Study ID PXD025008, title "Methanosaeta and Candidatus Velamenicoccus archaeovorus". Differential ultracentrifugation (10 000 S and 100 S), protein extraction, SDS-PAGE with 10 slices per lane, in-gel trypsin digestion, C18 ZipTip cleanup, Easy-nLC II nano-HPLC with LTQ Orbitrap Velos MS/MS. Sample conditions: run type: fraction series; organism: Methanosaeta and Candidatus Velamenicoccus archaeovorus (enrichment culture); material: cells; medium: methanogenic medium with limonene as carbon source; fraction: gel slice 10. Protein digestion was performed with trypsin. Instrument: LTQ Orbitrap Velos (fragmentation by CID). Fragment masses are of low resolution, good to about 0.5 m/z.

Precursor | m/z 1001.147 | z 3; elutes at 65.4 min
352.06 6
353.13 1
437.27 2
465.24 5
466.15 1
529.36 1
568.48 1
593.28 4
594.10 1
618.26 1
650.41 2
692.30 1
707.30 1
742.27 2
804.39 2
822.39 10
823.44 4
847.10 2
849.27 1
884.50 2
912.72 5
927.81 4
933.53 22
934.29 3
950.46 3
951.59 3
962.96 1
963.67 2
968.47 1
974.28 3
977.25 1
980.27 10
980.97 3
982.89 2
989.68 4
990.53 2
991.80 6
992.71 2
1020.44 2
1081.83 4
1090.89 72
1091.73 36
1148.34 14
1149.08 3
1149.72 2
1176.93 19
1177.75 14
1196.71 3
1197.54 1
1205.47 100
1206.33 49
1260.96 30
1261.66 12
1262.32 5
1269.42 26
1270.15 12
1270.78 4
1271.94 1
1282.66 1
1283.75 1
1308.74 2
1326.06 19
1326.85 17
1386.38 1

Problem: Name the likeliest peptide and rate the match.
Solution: GFM[+15.9949]IQGGDPTGTGAGGVSIFGKPFEDEVSK
ID confidence: almost certain

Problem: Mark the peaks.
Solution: 352.06 [b3]; 353.13 [b3 M+1]; 465.24 [b4]; 466.15 [b4 M+1]; 593.28 [b5]; 594.10 [b5 M+1]; 822.39 [b8]; 823.44 [b8 M+1]; 912.72 [y18++]; 933.53 [y8-NH3 or y28+++]; 950.46 [y8]; 991.80 [y20++]; 1090.89 [y22++]; 1148.34 [y23++]; 1176.93 [y24++]; 1205.47 [y25++]; 1261.66 [b26-H2O++]; 1269.42 [y26++]; 1270.78 [b26++]; 1326.06 [y27++ or b27-H2O++]

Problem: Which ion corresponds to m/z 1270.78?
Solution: The ion b26++ accounts for m/z 1270.78: the first 26 residues (GFMIQGGDPTGTGAGGVSIFGKPFED), charge 2+.

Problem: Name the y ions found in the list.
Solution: y8, y18, y20, y22, y23, y24, y25 and y26.